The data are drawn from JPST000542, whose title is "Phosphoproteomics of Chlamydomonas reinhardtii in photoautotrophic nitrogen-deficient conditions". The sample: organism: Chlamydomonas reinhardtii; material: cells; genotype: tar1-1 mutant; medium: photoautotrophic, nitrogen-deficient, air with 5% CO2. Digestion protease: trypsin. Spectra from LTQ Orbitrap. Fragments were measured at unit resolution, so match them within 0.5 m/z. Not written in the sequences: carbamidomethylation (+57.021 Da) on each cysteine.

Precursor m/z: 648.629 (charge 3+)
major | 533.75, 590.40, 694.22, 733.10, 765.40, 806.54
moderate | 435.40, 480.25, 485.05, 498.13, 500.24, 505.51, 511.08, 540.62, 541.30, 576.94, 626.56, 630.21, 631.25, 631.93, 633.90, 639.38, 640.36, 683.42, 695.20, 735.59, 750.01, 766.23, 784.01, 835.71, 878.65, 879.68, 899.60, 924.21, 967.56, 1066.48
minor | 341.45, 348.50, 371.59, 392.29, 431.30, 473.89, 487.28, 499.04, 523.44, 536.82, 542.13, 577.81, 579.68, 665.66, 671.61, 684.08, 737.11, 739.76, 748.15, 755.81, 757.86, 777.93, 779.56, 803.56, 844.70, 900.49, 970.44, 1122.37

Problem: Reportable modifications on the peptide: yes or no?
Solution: Yes. Present: phosphorylation on S5.

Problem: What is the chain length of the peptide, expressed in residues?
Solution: It has 18 residues.

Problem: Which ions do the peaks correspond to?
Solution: 480.25 y4, 694.22 y6 +DV, 765.40 y7 +A, 511.08 y10++ +AAL, 924.21 b8, 498.13 b9++ +A, 1066.48 b10 +A, 533.75 b10++, 590.40 b11++ +L, 683.42 b13++ +AD, 733.10 b14++ +V, 806.54 b15++ +F, 899.60 b17++ +GE, 485.05 b10-H3PO4++, 541.30 b11-H3PO4++, 576.94 b12-H3PO4++, 684.08 b14-H3PO4++, 757.86 b15-H3PO4++, 878.65 y8 or y16-H2O++, 695.20 y6 isotope, 766.23 y7 isotope

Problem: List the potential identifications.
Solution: AVDRS[Phospho]DEAAALADVFGEK (0.99)

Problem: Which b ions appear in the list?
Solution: b8, b9, b10, b11, b13, b14, b15 and b17.

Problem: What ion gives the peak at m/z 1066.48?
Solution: m/z 1066.48 is identified as b10, representing the first 10 residues (AVDRSDEAAA), charge 1+.

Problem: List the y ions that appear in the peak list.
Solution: y4, y6, y7 and y10.

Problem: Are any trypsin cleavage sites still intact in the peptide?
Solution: Uncut after R4; total 1.